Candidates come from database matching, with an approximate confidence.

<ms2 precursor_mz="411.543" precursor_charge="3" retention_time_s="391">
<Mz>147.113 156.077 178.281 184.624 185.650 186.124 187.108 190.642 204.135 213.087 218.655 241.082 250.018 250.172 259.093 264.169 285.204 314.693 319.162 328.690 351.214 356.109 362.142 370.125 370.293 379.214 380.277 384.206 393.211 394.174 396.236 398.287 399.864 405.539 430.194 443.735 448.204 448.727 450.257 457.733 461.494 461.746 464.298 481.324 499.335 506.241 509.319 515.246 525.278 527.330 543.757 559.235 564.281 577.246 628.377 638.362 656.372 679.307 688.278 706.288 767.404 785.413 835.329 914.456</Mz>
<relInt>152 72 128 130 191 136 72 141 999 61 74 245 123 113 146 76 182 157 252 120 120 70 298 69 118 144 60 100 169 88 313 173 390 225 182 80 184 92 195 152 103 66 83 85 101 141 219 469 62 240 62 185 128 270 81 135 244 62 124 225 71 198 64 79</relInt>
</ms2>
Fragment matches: 147.113 is y1 +K | 204.135 is y2 +G | 319.162 is y3 +D | 448.204 is y4 +E | 577.246 is y5 +E | 706.288 is y6 +E | 835.329 is y7 +E | 285.204 is b2 +RK | 398.287 is b3 +L | 527.330 is b4 +E | 264.169 is b4^2 | 656.372 is b5 +E | 328.690 is b5^2 | 785.413 is b6 +E | 393.211 is b6^2 | 914.456 is b7 +E | 457.733 is b7^2 | 515.246 is b8^2 +D | 543.757 is b9^2 +G | 186.124 is y2-H2O | 187.108 is y2-NH3 | 430.194 is y4-H2O | 559.235 is y5-H2O | 688.278 is y6-H2O | 380.277 is b3-H2O | 190.642 is b3-H2O^2 | 509.319 is b4-H2O | 638.362 is b5-H2O | 767.404 is b6-H2O | 384.206 is b6-H2O^2 | 448.727 is b7-H2O^2 | 506.241 is b8-H2O^2 | 370.293 is a3 | 499.335 is a4 | 628.377 is a5 | 405.539 is precursor-H2O^3 | 241.082 is internal EE-H2O | 259.093 is internal EE
Peptide matches:
1. RKLEEEEDGK 0.99
Modified residues: none | Molecular formula: C50H85N15O21 | Monoisotopic mass: 1231.6044 Da | Bonds covered: 8 of 9 | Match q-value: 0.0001 | Organism: Homo sapiens | Observed mass: 1231.607 Da | Order not fixed by the main ion series: R1-K2

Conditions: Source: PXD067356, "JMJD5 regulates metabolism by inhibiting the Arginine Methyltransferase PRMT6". Organisms in this study: Homo sapiens and Mus musculus. Recorded for this sample: genotype: JMJD5 wild type. The proteins had been digested by trypsin. The measurements used Orbitrap Fusion Lumos as the mass spectrometer and HCD for fragmentation.